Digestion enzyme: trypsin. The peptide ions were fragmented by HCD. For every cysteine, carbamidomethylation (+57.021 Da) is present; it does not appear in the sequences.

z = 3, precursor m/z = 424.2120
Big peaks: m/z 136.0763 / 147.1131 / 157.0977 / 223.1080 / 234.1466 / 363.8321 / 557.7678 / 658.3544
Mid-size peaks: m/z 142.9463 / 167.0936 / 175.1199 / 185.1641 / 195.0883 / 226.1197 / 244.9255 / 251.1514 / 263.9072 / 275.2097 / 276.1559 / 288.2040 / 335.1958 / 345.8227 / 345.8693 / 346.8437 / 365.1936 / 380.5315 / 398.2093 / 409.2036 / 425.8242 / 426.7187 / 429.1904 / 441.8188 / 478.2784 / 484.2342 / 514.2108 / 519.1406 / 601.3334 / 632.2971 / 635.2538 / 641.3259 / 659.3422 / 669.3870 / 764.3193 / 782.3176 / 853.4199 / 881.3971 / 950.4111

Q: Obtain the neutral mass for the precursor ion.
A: The neutral mass is 1269.614 Da, from (m/z − 1.00728) × 3.

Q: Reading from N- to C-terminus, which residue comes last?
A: K, that is, lysine.

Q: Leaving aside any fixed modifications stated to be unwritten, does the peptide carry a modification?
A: No modification to report.

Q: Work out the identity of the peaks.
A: y1 +K at 147.1131; y2 +S at 234.1466; y6 at 601.3334; y7 +G at 658.3544; y8^2 +H at 398.2093; y9^2 +G at 426.7187; y10^2 +D at 484.2342; y11^2 +F at 557.7678; b2 +GV at 157.0977; y7-NH3 at 641.3259

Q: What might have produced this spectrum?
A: GVFDGHGGPNVSK (0.99)

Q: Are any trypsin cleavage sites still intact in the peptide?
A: Missed sites: 0.

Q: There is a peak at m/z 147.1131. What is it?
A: m/z 147.1131 is assigned as y1, that is, the last residue (K), charge 1+.

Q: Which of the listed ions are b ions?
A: b2.

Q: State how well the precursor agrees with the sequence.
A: Calculated m/z 424.2107 implies an error of +3.1 ppm.